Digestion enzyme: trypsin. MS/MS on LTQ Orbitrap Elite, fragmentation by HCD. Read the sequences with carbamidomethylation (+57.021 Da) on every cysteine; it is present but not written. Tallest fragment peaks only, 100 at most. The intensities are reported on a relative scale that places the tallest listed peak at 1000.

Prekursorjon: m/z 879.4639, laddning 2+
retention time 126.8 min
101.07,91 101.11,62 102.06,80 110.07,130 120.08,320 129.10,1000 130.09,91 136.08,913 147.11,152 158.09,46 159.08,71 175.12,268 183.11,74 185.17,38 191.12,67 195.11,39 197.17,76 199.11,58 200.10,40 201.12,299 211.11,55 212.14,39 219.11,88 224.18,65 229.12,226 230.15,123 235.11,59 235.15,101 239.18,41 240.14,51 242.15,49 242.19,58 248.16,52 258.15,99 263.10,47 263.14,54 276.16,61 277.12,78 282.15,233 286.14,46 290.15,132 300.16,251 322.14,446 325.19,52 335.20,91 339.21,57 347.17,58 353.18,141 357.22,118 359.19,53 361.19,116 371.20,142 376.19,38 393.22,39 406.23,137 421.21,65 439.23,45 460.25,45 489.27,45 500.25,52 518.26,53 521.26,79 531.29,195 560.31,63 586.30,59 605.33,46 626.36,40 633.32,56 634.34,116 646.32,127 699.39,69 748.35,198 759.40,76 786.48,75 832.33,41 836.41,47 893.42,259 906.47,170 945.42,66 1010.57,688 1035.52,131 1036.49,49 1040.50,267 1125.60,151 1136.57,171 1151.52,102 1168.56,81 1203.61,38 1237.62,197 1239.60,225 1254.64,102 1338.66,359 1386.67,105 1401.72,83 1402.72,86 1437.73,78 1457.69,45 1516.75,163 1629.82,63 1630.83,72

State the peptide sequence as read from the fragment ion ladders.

The precursor appears at m/z 879.4639 with charge 2+; its neutral mass is 1756.913 Da.

In the y series, reading runs from the C-terminus and begins at water plus a proton (19.018):
y1 175.12: +156.10 = R
y3 439.23: +264.11 = a gap consistent with T + Y
y4 586.30: +147.07 = F
y5 699.39: +113.09 = L/I
y ion 1010.57: +311.18 = a gap that this step does not resolve
y ion 1125.60: +115.03 = D
y ion 1254.64: +129.04 = E
y ion 1401.72: +147.08 = F
y ion 1516.75: +115.03 = D
y ion 1629.82: +113.07 = L/I
Gap from the last y ion to MH+: 128.10 = K

b-ion series, N-terminus onward, starting at 1.007 (a proton):
b2 242.19: +241.18 = a gap consistent with K + L/I
b3 357.22: +115.03 = D
b5 633.32: +276.10 = a gap consistent with E + F
b6 748.35: +115.03 = D

Combined: KLDFED{311.18}LF{264.11}R. These steps give only the mass of each gap. L = Leu or Ile.

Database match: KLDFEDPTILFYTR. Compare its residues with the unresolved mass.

Gap 311.18 -> PTI (311.185)
Gap 264.11 -> YT (264.111)
The whole peptide comes to 1756.904 Da, against 1756.913 measured.

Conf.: 99%
Matched peaks: 136.08 imm(Y) | 1010.57 y8 | 120.08 imm(F) | 175.12 y1 | 748.35 b6 | 1237.62 y10-NH3 | 1516.75 y12 | 1125.60 y9 | 357.22 b3 | 1254.64 y10 | 1402.72 y11 isotope | 1401.72 y11 | 102.06 imm(E) | 1630.83 y13 isotope | 699.39 y5 | 224.18 b2-H2O | 1629.82 y13 | 101.11 a1 | 586.30 y4 | 242.19 b2 | 339.21 b3-H2O | 633.32 b5 | 158.09 y1-NH3 | 439.23 y3 | 376.19 int(LDF)